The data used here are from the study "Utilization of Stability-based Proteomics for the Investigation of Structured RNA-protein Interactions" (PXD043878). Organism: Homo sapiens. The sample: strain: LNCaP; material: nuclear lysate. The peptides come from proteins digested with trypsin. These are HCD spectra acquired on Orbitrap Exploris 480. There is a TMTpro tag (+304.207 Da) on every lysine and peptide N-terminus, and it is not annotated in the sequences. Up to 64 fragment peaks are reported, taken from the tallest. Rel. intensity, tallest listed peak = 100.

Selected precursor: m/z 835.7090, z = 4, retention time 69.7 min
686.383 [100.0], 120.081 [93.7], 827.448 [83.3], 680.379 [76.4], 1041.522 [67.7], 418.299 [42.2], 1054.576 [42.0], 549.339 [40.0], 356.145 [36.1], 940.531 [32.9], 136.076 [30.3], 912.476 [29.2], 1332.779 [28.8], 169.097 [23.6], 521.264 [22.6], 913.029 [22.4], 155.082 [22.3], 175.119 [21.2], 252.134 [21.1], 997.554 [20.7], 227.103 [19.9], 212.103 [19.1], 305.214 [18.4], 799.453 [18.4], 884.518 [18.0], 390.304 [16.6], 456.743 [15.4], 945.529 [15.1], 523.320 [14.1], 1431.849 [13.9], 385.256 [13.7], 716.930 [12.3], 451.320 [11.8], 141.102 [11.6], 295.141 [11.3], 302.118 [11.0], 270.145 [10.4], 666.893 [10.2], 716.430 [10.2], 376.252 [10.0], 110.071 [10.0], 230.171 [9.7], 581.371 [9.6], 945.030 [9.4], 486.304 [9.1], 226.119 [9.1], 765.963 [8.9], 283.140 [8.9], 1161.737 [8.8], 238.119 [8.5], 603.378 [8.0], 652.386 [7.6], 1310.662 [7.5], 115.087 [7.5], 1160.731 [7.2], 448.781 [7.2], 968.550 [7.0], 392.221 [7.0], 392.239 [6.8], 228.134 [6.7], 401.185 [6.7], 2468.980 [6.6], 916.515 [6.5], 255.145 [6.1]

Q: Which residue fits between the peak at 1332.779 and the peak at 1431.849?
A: Measured gap 99.070 versus residue mass 99.068: a match to valine (V).

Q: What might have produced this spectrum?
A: IMMFIGGPATQGPGM(+15.99)VVGDELKTPIR (prob. 0.99)

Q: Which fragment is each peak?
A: 120.081 (imm. F); 141.102 (int(PA-CO)); 155.082 (int(GP)); 169.097 (int(PA)); 175.119 (y1); 212.103 (int(GGP)); 226.119 (int(GPA)); 228.134 (int(IGG)); 252.134 (int(PAT-H2O)); 270.145 (int(PAT)); 283.140 (int(QGP)); 302.118 (int(PGM(+15.99))); 305.214 (tag ion); 385.256 (y3); 390.304 (a1); 401.185 (int(PGM(+15.99)V)); 418.299 (b1); 486.304 (y4); 549.339 (b2); 652.386 (a3); 666.893 (y9^2+); 680.379 (b3); 716.430 (y10^2+); 716.930 (y10^2+ M+1); 765.963 (y11^2+); 799.453 (a4); 827.448 (b4); 884.518 (y14-CH4SO^2+); 913.029 (y15-CH4SO^2+); 916.515 (y14^2+); 940.531 (b5); 945.030 (y15^2+); 945.529 (y15^2+ M+1); 997.554 (b6); 1054.576 (b7); 1160.731 (y7); 1161.737 (y7 M+1); 1332.779 (y9); 1431.849 (y10)

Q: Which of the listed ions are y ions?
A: y1, y3, y4, y7, y9, y10, y11, y14 and y15.